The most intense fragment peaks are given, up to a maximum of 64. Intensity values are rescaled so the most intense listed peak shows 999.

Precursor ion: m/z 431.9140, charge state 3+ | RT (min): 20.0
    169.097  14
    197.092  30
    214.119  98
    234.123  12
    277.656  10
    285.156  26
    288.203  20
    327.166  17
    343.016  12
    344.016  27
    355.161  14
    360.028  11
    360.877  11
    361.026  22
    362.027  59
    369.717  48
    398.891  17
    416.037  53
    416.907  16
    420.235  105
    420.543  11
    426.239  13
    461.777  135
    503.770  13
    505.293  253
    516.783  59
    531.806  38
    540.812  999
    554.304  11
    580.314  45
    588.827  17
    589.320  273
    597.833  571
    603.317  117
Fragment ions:
| m/z | ion |
|---|---|
| 288.203 | y2 |
| 554.304 | y4 |
| 277.656 | y4^2+ |
| 369.717 | y5^2+ |
| 461.777 | y6^2+ |
| 505.293 | y7^2+ |
| 540.812 | y8^2+ |
| 360.877 | y8^3+ |
| 597.833 | y9^2+ |
| 398.891 | y9^3+ |
| 214.119 | b2 |
| 285.156 | b3 |
| 503.770 | b8^2+ |
| 531.806 | y8-18^2+ |
| 588.827 | y9-18^2+ |
| 589.320 | y9-17^2+ |
| 197.092 | b2-17 |
| 355.161 | b4-17 |
| 426.239 | prec-17^3+ |
ID: VNASK[Propionyl]K[Propionyl]HEIR
Chance of being right: 0.90
Mods: propionylation on K5 and propionylation on K6; Calculated mass: 1292.7201 Da; Error: +0.1 ppm; Backbone bonds with an ion: 7 of 9; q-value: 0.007; Source protein: 30S ribosomal protein S3ae (rps3ae, A0A060HH27); Location: 137-146; Observed mass: 1292.720 Da

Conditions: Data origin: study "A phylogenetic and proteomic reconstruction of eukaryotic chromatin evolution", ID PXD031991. The sample: organism: Acanthamoeba castellanii; extract: acid-extracted histones. Peptides were produced with trypsin as the protease. Precursors were fragmented using CID; instrument: Orbitrap Fusion Lumos.